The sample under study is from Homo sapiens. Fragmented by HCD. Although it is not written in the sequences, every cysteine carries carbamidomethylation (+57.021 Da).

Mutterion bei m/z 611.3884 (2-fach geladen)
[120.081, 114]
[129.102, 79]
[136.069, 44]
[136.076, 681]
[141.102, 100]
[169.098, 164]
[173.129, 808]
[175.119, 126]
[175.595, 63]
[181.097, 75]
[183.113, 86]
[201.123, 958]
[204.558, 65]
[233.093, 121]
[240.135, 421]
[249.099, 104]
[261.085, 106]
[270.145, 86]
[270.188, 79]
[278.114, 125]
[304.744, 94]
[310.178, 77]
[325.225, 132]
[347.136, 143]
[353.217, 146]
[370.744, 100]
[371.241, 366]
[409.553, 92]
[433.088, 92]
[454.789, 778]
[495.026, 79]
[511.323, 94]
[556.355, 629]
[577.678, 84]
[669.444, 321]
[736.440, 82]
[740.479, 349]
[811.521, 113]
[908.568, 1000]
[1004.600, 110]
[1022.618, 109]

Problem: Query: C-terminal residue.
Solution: Arginine [R].

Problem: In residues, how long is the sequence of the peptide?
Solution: 12 residues.

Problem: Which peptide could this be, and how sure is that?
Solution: SILPAALGKPVR
Chance of being right: 99%

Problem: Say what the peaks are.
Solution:
- y1, 175.12
- y3, 371.24
- y5, 556.36
- y6, 669.44
- y7, 740.48
- y7²⁺, 370.74
- y8, 811.52
- y9, 908.57
- y9²⁺, 454.79
- b2, 201.12
- b2-H2O, 183.11
- a2, 173.13
- int(PA-CO), 141.10
- int(PA), 169.10
- int(PAA), 240.14
- int(KPV), 325.23
- int(LPAA), 353.22